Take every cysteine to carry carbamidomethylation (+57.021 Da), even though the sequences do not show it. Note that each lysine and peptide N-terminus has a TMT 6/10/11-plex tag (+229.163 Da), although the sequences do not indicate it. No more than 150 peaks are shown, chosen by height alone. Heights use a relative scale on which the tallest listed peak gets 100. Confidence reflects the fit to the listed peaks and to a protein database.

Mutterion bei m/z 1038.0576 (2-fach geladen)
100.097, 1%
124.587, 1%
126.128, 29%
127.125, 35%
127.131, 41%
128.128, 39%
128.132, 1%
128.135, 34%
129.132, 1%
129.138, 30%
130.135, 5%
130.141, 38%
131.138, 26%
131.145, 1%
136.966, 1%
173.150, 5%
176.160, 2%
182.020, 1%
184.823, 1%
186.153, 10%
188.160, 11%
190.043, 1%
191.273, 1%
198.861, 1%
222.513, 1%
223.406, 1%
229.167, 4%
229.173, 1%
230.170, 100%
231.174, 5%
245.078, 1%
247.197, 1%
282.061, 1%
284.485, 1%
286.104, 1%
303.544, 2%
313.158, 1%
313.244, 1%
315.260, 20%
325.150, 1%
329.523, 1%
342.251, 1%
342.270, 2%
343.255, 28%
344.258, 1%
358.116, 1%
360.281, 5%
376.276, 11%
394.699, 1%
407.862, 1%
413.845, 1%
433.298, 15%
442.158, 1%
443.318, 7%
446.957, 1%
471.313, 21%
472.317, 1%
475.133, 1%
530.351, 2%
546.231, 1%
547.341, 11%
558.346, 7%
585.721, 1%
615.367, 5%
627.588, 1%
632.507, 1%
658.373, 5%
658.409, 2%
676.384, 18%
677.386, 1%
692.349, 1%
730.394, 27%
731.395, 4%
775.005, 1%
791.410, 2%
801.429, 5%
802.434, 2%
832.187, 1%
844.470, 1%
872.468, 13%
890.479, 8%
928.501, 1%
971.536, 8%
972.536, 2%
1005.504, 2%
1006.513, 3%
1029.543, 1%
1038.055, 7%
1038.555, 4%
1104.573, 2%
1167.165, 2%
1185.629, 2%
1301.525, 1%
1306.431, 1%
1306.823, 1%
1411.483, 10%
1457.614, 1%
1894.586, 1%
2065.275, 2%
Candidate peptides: {"LQSGDAAVVDVDENGK": "99%"}
Mods: only the fixed ones | Monoisotopic mass: 2074.0948 Da | Precursor error: +2.8 ppm | Intensity explained: 86% | Cleavages seen: 15 of 15 | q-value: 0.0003 | Protein: Clp protease ATP binding subunit (clpC, Q4G3D0)
Assigned peaks:
- reporter ion, 126.13
- reporter ion, 127.13
- reporter ion, 127.13
- reporter ion, 128.13
- reporter ion, 128.13
- reporter ion, 128.14
- reporter ion, 129.13
- reporter ion, 129.14
- reporter ion, 130.14
- reporter ion, 130.14
- reporter ion, 131.14
- reporter ion, 131.15
- cleaved tag, 230.17
- cleaved tag isotope, 231.17
- int DE, 245.08
- a1, 315.26
- b1, 343.26
- b1 isotope, 344.26
- y1, 376.28
- y2, 433.30
- a2, 443.32
- b2, 471.31
- b2 isotope, 472.32
- a3, 530.35
- y3, 547.34
- b3, 558.35
- b4, 615.37
- y4-H2O, 658.37
- y4, 676.38
- y4 isotope, 677.39
- b5, 730.39
- b5 isotope, 731.40
- y5, 791.41
- b6, 801.43
- b6 isotope, 802.43
- a7, 844.47
- b7, 872.47
- y6, 890.48
- b8, 971.54
- b8 isotope, 972.54
- y7, 1005.50
- precursor-NH3^2+, 1029.54
- precursor^2+, 1038.06
- precursor^2+ isotope, 1038.56
- y8, 1104.57
- b10, 1185.63

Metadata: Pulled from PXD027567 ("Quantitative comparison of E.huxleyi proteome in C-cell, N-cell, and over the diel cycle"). Sample origin: Emiliania huxleyi. Digestion protease: trypsin. Fragment spectra were generated by HCD and measured on Q Exactive HF.